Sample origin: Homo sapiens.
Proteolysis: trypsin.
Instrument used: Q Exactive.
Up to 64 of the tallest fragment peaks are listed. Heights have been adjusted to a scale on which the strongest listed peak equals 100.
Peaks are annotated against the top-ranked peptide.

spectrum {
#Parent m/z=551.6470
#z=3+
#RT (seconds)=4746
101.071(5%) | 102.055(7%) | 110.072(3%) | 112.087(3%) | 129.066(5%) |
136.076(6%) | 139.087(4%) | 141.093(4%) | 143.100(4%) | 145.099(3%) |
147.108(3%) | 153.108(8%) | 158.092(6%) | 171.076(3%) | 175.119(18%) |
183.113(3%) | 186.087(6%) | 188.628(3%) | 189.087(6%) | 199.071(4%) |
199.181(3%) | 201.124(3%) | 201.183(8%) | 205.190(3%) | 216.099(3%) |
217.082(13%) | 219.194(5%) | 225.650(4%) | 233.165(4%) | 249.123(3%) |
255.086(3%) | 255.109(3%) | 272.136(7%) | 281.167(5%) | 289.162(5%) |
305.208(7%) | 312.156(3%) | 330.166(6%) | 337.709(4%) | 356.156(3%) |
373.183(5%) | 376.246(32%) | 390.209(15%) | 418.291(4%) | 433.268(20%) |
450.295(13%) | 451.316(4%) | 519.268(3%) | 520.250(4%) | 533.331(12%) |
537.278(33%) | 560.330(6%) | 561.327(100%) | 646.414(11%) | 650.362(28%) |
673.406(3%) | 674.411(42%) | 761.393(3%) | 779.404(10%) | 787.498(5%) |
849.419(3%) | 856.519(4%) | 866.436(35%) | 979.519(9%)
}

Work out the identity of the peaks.
175.119: y1+ +R, 289.162: y2+ +N, 390.209: y3+ +T, 537.278: y4+ +F, 650.362: y5+ +L, 779.404: y6+ +E, 866.436: y7+ +S, 979.519: y8+ +L, 376.246: b1+ +(itraq8)-A, 433.268: b2+ +G, 561.327: b3+ +Q, 674.411: b4+ +L, 787.498: b5+ +L, 158.092: y1-NH3+, 272.136: y2-NH3+, 373.183: y3-NH3+, 519.268: y4-H2O+, 520.250: y4-NH3+, 761.393: y6-H2O+, 856.519: b6-H2O+, 533.331: a3+, 646.414: a4+, 183.113: int LS-H2O, 186.087: int GQ, 189.087: int SE-CO, 199.071: int SE-H2O, 201.124: int LS, 216.099: int TN, 217.082: int SE, 249.123: int FT, 312.156: int LSE-H2O, 330.166: int LSE, 101.071: imm. Q, 102.055: imm. E, 112.087: imm. R-NH3

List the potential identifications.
{"(itraq8)-AGQLLSELFTNR": "95%"}

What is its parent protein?
Liver carboxylesterase 1 (CES1, P23141), residues 93 to 104 (shared; other genes: 1).

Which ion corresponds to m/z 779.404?
The signal at m/z 779.404 corresponds to y6+, namely the last 6 residues (ELFTNR), charge 1+.